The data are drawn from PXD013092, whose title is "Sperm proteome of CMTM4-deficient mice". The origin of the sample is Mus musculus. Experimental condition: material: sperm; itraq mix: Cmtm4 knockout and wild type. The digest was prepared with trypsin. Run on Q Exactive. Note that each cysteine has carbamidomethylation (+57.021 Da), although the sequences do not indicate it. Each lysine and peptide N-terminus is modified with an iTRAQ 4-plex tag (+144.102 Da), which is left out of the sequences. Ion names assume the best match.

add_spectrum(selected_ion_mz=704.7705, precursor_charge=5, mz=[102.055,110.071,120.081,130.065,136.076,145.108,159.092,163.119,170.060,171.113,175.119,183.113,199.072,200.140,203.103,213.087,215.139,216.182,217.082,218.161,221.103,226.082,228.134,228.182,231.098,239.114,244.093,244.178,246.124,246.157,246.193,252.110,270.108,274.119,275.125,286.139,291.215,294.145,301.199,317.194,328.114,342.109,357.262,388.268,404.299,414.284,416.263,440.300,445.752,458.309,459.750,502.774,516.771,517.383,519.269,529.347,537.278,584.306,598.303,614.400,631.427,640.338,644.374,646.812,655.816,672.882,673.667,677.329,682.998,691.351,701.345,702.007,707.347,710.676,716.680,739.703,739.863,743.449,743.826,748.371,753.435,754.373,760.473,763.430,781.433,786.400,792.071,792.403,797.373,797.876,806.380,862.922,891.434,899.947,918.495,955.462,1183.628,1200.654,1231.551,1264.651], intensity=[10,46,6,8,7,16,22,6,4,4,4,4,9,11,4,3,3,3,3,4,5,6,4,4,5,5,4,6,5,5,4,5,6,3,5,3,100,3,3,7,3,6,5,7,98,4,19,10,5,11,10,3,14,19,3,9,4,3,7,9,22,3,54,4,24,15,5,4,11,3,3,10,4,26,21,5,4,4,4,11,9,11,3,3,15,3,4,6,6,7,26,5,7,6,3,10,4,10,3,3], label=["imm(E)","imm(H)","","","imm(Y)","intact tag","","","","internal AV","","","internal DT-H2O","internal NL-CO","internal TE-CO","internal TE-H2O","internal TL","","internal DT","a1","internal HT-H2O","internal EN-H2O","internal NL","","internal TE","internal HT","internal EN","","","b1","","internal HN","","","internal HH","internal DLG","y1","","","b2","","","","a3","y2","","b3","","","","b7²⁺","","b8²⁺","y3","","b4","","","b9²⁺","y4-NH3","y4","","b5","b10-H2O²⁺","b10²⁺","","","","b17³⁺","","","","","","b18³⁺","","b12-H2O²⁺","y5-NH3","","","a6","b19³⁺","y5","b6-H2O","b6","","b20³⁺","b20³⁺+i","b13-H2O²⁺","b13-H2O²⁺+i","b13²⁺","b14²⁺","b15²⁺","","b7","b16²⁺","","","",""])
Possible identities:
* TAVIDHHNYDVSDLGQHTLIVADTENLLK (almost certain)
Modifications: only the fixed ones
Calculated monoisotopic mass: 3518.8249 Da
Precursor error: -2.5 ppm
Explained intensity: 73%
Bonds covered: 23 of 28
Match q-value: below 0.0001
Source protein: Dolichyl-diphosphooligosaccharide--protein glycosyltransferase 48 kDa subunit (Ddost, O54734)
Protein positions: 139-167
Order taken from the database: V11-D13, V21-T24